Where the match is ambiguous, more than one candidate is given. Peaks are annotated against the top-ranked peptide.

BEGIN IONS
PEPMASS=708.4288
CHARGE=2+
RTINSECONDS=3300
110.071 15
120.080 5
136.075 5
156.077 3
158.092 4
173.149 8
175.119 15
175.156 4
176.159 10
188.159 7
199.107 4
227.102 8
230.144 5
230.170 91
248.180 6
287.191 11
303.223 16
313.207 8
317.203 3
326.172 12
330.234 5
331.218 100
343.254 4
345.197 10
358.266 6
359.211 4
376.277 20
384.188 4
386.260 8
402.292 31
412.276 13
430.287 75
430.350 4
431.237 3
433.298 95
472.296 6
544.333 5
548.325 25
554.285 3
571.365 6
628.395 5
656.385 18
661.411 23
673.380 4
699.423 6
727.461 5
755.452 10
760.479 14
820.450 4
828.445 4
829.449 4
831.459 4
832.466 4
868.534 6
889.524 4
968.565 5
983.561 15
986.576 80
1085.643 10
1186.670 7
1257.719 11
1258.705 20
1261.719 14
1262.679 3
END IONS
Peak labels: y1 376.28 | y2 433.30 | y3 548.33 | y4 661.41 | y5 760.48 | y6 889.52 | y7 986.58 | y8 1085.64 | b1 331.22 | b2 430.29 | b4 656.39 | b5 755.45 | b6 868.53 | b7 983.56 | y1-H2O 358.27 | y7-H2O 968.57 | b2-H2O 412.28 | a1 303.22 | a2 402.29 | a5 727.46 | precursor-H2O²⁺ 699.42 | internal PE-CO 199.11 | internal PE 227.10 | internal VPE 326.17 | internal PEVID 554.29 | tag ion 230.17
Peptide matches: {"[+229.1629]-TVPEVIDGK[+229.1629]": "very strong, 99%"}
Calculated monoisotopic mass: 1414.8437 Da
Intensity explained: 74%
Observed mass: 1414.843 Da

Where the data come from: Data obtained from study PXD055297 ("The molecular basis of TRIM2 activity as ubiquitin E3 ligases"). Species listed for the study: Homo sapiens and Mus musculus. Recorded for this sample: method: TMT isobaric labelling, high pH reversed-phase fractionation, nanoLC-MS/MS DDA; fraction: fraction 10. Digested with trypsin. The method of fragmentation was HCD.